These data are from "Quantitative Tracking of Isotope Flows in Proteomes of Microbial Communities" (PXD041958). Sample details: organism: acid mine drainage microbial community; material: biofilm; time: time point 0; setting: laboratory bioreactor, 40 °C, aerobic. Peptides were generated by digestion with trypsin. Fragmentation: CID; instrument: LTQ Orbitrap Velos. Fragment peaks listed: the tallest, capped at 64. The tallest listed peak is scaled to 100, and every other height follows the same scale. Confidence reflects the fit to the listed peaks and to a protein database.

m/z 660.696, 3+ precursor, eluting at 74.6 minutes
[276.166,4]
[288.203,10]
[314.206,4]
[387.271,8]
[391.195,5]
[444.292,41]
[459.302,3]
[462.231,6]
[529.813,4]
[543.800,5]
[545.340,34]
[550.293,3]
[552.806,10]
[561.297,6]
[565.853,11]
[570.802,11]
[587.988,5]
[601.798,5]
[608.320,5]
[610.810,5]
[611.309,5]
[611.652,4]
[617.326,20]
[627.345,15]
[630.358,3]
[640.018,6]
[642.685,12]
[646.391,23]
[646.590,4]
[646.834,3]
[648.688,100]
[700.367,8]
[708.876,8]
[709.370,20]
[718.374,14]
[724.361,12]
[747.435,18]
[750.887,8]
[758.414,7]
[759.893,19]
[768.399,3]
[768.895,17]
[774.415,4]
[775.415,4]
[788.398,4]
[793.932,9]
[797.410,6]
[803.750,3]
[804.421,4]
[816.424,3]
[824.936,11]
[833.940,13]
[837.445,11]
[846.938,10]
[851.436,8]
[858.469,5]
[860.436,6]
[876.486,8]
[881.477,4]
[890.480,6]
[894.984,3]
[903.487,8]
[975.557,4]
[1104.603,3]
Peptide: SLLPHVIGGTEETTTGVIR
Match confidence: very strong
Alternative assignments: -
PTMs: none | Calculated monoisotopic mass: 1979.0688 Da | Share of listed intensity explained: 53% | Backbone bonds with an ion: 12 of 18 | Observed mass: 1979.066 Da
What each peak is:
[276.166,4] none
[288.203,10] y2
[314.206,4] b3
[387.271,8] y3
[391.195,5] none
[444.292,41] y4
[459.302,3] none
[462.231,6] none
[529.813,4] none
[543.800,5] b11-H2O 2+
[545.340,34] y5
[550.293,3] none
[552.806,10] b11 2+
[561.297,6] none
[565.853,11] none
[570.802,11] none
[587.988,5] none
[601.798,5] y12-H2O 2+
[608.320,5] b12-H2O 2+
[610.810,5] y12 2+
[611.309,5] y12 2+ isotope
[611.652,4] none
[617.326,20] b12 2+
[627.345,15] none
[630.358,3] none
[640.018,6] none
[642.685,12] none
[646.391,23] y6
[646.590,4] none
[646.834,3] none
[648.688,100] none
[700.367,8] none
[708.876,8] none
[709.370,20] b14-H2O 2+
[718.374,14] b14 2+
[724.361,12] none
[747.435,18] y7
[750.887,8] none
[758.414,7] none
[759.893,19] b15-H2O 2+
[768.399,3] none
[768.895,17] b15 2+
[774.415,4] none
[775.415,4] none
[788.398,4] b16-H2O 2+
[793.932,9] none
[797.410,6] b16 2+
[803.750,3] none
[804.421,4] none
[816.424,3] none
[824.936,11] y16-H2O 2+
[833.940,13] y16 2+
[837.445,11] none
[846.938,10] b17 2+
[851.436,8] none
[858.469,5] y8-H2O
[860.436,6] none
[876.486,8] y8
[881.477,4] y17-H2O 2+
[890.480,6] y17 2+
[894.984,3] none
[903.487,8] b18 2+
[975.557,4] b10
[1104.603,3] b11